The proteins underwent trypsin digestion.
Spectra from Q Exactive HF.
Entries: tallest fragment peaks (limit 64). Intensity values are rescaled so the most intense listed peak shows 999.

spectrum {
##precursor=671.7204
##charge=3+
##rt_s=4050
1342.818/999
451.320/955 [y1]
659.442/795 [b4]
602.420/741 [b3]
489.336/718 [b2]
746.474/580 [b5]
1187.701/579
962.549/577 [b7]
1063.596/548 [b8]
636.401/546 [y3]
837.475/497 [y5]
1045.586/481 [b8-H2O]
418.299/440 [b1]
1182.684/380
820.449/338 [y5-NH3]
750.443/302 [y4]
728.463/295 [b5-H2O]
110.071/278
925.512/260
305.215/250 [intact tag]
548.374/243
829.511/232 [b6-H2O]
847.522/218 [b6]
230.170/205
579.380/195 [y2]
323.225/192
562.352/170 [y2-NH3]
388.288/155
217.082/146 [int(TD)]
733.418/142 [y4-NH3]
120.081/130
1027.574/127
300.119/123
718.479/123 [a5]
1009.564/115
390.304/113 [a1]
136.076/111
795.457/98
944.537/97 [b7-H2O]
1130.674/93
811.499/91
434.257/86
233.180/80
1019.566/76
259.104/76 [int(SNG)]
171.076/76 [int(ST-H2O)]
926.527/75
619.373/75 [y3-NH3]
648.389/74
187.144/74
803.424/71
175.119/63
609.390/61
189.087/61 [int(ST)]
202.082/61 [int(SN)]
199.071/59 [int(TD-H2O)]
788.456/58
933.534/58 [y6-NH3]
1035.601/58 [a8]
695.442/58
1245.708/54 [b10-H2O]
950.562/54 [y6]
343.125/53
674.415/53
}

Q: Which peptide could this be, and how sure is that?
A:
- [TMTpro]-LALGSTDTLSNGQK[TMTpro] - very strong

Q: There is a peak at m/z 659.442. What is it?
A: m/z 659.442, ion b4, the first 4 residues (LALG), charge 1+.